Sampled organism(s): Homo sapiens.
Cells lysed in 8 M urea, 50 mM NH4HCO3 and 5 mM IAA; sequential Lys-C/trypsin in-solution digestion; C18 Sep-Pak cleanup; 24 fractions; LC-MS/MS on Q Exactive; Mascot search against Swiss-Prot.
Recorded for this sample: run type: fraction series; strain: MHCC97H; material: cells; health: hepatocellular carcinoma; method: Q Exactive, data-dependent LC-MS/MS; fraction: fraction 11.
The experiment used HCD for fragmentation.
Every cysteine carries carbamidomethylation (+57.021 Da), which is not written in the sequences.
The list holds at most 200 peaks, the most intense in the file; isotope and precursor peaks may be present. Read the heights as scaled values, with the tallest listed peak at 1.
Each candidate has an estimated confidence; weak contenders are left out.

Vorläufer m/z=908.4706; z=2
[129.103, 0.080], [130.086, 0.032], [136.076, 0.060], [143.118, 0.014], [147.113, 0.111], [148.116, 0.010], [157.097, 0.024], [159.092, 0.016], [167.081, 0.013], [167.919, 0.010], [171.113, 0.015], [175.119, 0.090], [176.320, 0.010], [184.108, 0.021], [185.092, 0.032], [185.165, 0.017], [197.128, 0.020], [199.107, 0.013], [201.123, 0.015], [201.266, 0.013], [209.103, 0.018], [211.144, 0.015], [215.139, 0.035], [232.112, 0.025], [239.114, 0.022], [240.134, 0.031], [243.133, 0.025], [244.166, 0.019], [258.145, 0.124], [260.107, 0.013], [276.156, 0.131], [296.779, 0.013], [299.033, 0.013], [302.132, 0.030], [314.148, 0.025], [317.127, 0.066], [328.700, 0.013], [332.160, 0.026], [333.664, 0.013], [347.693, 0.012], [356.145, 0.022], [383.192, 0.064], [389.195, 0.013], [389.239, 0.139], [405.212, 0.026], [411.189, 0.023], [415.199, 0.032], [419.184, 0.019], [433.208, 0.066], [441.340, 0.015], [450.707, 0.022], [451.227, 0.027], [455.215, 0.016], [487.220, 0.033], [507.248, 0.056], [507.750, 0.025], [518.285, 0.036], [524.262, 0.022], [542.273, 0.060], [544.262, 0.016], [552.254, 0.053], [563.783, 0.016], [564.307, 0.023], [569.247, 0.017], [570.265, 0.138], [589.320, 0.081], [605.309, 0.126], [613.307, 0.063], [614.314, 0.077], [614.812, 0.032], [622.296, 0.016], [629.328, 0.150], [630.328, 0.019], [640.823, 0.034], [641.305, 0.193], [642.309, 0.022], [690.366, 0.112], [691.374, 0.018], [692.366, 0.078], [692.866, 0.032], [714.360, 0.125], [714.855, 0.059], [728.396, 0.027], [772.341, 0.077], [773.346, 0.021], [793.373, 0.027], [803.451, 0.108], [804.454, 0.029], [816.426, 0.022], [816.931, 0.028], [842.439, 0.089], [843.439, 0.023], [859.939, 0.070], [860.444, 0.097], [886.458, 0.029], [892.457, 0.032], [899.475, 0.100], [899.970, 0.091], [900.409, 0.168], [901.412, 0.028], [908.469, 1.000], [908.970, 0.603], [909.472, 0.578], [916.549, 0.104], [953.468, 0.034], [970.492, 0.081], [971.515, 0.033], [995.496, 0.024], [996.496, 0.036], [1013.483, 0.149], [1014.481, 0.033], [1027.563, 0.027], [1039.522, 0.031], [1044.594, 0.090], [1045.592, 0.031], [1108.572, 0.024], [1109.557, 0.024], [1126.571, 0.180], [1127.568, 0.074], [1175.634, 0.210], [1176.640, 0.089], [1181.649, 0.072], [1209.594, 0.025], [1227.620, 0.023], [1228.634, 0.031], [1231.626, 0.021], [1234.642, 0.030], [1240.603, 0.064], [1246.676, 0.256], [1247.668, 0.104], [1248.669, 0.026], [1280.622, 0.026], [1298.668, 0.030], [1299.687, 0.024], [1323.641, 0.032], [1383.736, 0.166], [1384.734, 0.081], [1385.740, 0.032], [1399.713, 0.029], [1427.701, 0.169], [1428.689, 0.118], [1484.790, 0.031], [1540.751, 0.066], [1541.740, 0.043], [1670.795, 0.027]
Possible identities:
1) PSFTHAMQLLTAEIEK (confidence 0.99)
Chemical formula: C81H130N20O25S; Monoisotopic mass: 1814.9237 Da; Mass error: +1.6 ppm; Source protein: KH domain-containing, RNA-binding, signal transduction-associated protein 1 (KHDRBS1, Q07666); Position in protein: 116-131; Species: Homo sapiens; Precursor neutral mass: 1814.927 Da; Stretches of unproven order: none
Labelled peaks: y1-H2O at 129.10; y1-NH3 at 130.09; y1 at 147.11; y1 isotope at 148.12; a2 at 157.10; b2-H2O at 167.08; b2 at 185.09; int LT-H2O at 197.13; int HA at 209.10; int LT at 215.14; int MQ-CO at 232.11; int TH at 239.11; int EI at 243.13; y2-H2O at 258.15; int MQ at 260.11; y2 at 276.16; int TAE at 302.13; b3-H2O at 314.15; b3 at 332.16; y3 at 389.24; a4 at 405.21; b4-H2O at 415.20; b4 at 433.21; b8++ at 450.71; b9++ at 507.25; b9++ isotope at 507.75; y4 at 518.29; a5 at 542.27; b5-H2O at 552.25; b10++ at 563.78; b5 at 570.27; y5 at 589.32; b11-H2O++ at 605.31; a6 at 613.31; b11++ at 614.31; b11++ isotope at 614.81; b12-H2O++ at 640.82; b6 at 641.31; b6 isotope at 642.31; y6 at 690.37; y6 isotope at 691.37; y12++ at 692.37; y12++ isotope at 692.87; b13++ at 714.36; b13++ isotope at 714.86; b7 at 772.34; b7 isotope at 773.35; y7 at 803.45; y7 isotope at 804.45; y14++ at 816.43; y14++ isotope at 816.93; y15++ at 859.94; y15++ isotope at 860.44; precursor-H2O++ at 899.48; precursor-H2O++ isotope at 899.97; b8 at 900.41; b8 isotope at 901.41; precursor++ at 908.47; precursor++ isotope at 908.97; precursor++ 2nd isotope at 909.47; b9 at 1013.48; b9 isotope at 1014.48; y9-NH3 at 1027.56; y9 at 1044.59; y9 isotope at 1045.59; b10-H2O at 1108.57; b10-NH3 at 1109.56; b10 at 1126.57; b10 isotope at 1127.57; y10 at 1175.63; y10 isotope at 1176.64; b11 at 1227.62; b11 isotope at 1228.63; y11 at 1246.68; b12 at 1298.67; y12 at 1383.74; y12 isotope at 1384.73; y12 2nd isotope at 1385.74; a13 at 1399.71; b13 at 1427.70; y13 at 1484.79